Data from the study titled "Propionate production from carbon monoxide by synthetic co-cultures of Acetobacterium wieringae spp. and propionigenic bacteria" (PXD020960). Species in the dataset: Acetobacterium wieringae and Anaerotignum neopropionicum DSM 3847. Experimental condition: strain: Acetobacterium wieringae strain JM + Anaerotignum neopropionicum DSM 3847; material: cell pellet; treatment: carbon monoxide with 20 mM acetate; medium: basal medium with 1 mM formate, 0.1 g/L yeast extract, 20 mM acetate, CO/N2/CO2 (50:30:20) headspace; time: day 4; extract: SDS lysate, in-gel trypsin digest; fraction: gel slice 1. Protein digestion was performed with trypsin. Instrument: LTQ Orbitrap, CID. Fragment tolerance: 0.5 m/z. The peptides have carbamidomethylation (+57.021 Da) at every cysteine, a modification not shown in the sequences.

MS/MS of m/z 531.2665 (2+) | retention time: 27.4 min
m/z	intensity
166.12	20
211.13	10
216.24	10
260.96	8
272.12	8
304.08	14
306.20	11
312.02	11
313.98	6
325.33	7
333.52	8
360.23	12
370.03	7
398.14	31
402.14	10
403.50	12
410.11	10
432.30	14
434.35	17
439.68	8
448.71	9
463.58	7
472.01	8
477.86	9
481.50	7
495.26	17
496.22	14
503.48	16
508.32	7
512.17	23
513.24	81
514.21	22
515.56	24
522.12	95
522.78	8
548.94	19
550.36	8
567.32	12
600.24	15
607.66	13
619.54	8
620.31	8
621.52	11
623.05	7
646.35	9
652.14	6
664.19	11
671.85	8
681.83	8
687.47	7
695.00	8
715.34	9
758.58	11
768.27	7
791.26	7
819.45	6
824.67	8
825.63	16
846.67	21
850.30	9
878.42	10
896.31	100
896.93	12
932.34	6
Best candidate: VGAAVDSPAGAF (99%)
Mods: none
Formula: C47H72N12O16
Backbone bonds with an ion: 5 of 11
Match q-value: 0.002
Organism: Acetobacterium wieringae
Cleavage: one end was not made by the enzyme
Order taken from the database: V1-V5, P8-A9, G10-A11
What each peak is: y1 (166.12), b5 (398.14), b6-H2O (495.26), b6 (513.24), b6 iso1 (514.21), p-H2O++ (522.12), b7 (600.24), y7 (664.19), b9 (768.27), b11-H2O (878.42), b11 (896.31)